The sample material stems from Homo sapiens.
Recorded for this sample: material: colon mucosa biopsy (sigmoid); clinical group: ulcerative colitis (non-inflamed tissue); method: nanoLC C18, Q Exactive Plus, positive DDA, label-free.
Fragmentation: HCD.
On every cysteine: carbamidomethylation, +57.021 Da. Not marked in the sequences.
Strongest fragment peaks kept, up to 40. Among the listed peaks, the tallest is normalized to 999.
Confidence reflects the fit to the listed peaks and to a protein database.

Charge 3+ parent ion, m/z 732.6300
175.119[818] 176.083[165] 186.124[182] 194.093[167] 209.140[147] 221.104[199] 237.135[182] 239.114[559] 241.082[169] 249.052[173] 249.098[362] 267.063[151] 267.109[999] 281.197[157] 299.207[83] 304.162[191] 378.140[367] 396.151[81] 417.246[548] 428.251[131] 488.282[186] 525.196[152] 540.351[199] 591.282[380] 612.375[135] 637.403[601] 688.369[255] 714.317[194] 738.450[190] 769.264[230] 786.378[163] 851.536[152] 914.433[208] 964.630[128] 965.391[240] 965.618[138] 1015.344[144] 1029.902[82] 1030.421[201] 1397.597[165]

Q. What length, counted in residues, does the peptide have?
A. Length: 17 residues.

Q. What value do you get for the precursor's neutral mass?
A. In daltons, 2194.868, from (m/z − 1.00728) × 3.

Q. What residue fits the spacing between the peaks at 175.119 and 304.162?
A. Spacing 129.043 -> glutamate (E), residue mass 129.043.

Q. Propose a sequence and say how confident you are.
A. HEEEEDMDSYQDRDLER 0.99

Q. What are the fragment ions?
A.
175.119: y1
239.114: a2
249.098: b2-H2O
267.109: b2
304.162: y2
378.140: b3-H2O
396.151: b3
417.246: y3
525.196: b4
591.282: y9++
688.369: y5
714.317: y11++
769.264: b6
786.378: y6-NH3
914.433: y7-NH3
965.391: y15++

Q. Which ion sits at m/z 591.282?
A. Identity of m/z 591.282: y9++ - the last 9 residues (SYQDRDLER), charge 2+.

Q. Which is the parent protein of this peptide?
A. Kinesin-like protein KIF13B (KIF13B, Q9NQT8), residues 1074 to 1090.